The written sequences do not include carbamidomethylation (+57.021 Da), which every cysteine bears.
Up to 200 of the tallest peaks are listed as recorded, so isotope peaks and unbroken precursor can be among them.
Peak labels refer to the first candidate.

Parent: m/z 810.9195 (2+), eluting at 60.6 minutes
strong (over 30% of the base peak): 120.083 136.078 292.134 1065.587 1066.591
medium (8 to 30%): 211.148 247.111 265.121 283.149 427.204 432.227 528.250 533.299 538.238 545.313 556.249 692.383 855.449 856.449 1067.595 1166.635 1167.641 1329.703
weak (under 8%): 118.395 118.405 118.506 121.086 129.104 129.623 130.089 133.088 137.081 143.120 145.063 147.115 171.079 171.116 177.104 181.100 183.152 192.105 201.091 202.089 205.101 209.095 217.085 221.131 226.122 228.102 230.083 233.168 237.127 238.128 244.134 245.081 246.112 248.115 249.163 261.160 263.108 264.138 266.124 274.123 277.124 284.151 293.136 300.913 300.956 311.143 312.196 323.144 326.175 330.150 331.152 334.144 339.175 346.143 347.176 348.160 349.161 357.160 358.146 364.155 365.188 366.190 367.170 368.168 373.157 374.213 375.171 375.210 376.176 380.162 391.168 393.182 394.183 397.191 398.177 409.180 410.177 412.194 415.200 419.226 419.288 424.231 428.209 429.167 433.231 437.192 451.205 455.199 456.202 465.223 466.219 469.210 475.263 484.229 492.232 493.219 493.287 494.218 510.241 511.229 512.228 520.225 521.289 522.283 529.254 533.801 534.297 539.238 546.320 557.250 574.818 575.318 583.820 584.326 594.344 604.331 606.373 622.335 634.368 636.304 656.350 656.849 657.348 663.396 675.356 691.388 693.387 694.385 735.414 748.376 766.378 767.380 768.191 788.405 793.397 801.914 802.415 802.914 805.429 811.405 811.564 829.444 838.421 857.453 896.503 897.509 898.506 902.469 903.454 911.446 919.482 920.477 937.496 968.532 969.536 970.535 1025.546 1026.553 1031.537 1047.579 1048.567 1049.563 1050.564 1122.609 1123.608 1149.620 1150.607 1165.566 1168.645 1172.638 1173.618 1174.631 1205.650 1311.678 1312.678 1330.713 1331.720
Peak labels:
| m/z | ion |
|---|---|
| 147.115 | y(1)+ +K |
| 261.160 | y(2)+ +N |
| 432.227 | y(4)+ +GN |
| 545.313 | y(5)+ +L |
| 692.383 | y(6)+ +F |
| 855.449 | y(7)+ +Y |
| 968.532 | y(8)+ +L |
| 1065.587 | y(9)+ +P |
| 533.299 | y(9)++ |
| 1166.635 | y(10)+ +T |
| 583.820 | y(10)++ |
| 1329.703 | y(11)+ +Y |
| 145.063 | b(2)+ +SG |
| 292.134 | b(3)+ +F |
| 455.199 | b(4)+ +Y |
| 556.249 | b(5)+ +T |
| 129.104 | y(1)-H2O+ |
| 130.089 | y(1)-NH3+ |
| 244.134 | y(2)-NH3+ |
| 415.200 | y(4)-NH3+ |
| 675.356 | y(6)-NH3+ |
| 838.421 | y(7)-NH3+ |
| 1048.567 | y(9)-NH3+ |
| 1149.620 | y(10)-NH3+ |
| 574.818 | y(10)-H2O++ |
| 1312.678 | y(11)-NH3+ |
| 656.350 | y(11)-H2O++ |
| 656.849 | y(11)-NH3++ |
| 274.123 | b(3)-H2O+ |
| 437.192 | b(4)-H2O+ |
| 538.238 | b(5)-H2O+ |
| 748.376 | b(7)-H2O+ |
| 911.446 | b(8)-H2O+ |
| 264.138 | a(3)+ |
| 427.204 | a(4)+ |
| 528.250 | a(5)+ |
| 801.914 | precursor-H2O++ |
| 143.120 | int LG-CO |
| 171.116 | int LG |
| 177.104 | int GF-CO |
| 183.152 | int PL-CO |
| 205.101 | int GF |
| 211.148 | int PL |
| 237.127 | int YT-CO |
| 247.111 | int YT-H2O |
| 265.121 | int YT |
| 283.149 | int FY-CO |
| 311.143 | int FY |
| 312.196 | int TPL |
| 368.168 | int GFY |
| 374.213 | int PLY |
| 394.183 | int FYT-H2O |
| 412.194 | int FYT |
| 424.231 | int LYF |
| 475.263 | int YTPL |
| 634.368 | int PLYFL |
| 691.388 | int PLYFLG |
| 120.083 | imm F |
| 136.078 | imm Y |
| 121.086 | imm F iso1 |
| 137.081 | imm Y iso1 |
| 238.128 | int YT-CO iso1 |
| 248.115 | int YT-H2O iso1 |
| 266.124 | int YT iso1 |
| 284.151 | int FY-CO iso1 |
| 293.136 | b(3)+ iso1 |
| 428.209 | a(4)+ iso1 |
| 433.231 | y(4)+ iso1 |
| 456.202 | b(4)+ iso1 |
| 529.254 | a(5)+ iso1 |
| 533.801 | y(9)++ iso1 |
| 534.297 | y(9)++ iso2 |
| 539.238 | b(5)-H2O+ iso1 |
| 546.320 | y(5)+ iso1 |
| 557.250 | b(5)+ iso1 |
| 575.318 | y(10)-H2O++ iso1 |
| 584.326 | y(10)++ iso1 |
| 657.348 | y(11)-NH3++ iso1 |
| 693.387 | y(6)+ iso1 |
| 694.385 | y(6)+ iso2 |
| 802.415 | precursor-H2O++ iso1 |
| 802.914 | precursor-H2O++ iso2 |
| 856.449 | y(7)+ iso1 |
| 857.453 | y(7)+ iso2 |
| 969.536 | y(8)+ iso1 |
| 970.535 | y(8)+ iso2 |
| 1049.563 | y(9)-NH3+ iso1 |
| 1050.564 | y(9)-NH3+ iso2 |
| 1066.591 | y(9)+ iso1 |
| 1067.595 | y(9)+ iso2 |
| 1167.641 | y(10)+ iso1 |
| 1168.645 | y(10)+ iso2 |
| 1330.713 | y(11)+ iso1 |
| 1331.720 | y(11)+ iso2 |
Top hit: SGFYTPLYFLGNNK 99%
Bond coverage: 11 of 13
Neutral mass: 1619.824 Da
Residues whose order the peaks leave open: S1-G2, G11-N12

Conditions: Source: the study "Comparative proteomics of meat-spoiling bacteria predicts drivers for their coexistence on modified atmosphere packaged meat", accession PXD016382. The sample: material: bacterial cells; medium: meat simulation medium; time: exponential growth phase. The digesting enzyme was trypsin. Data were collected with HCD fragmentation on Q Exactive HF-X.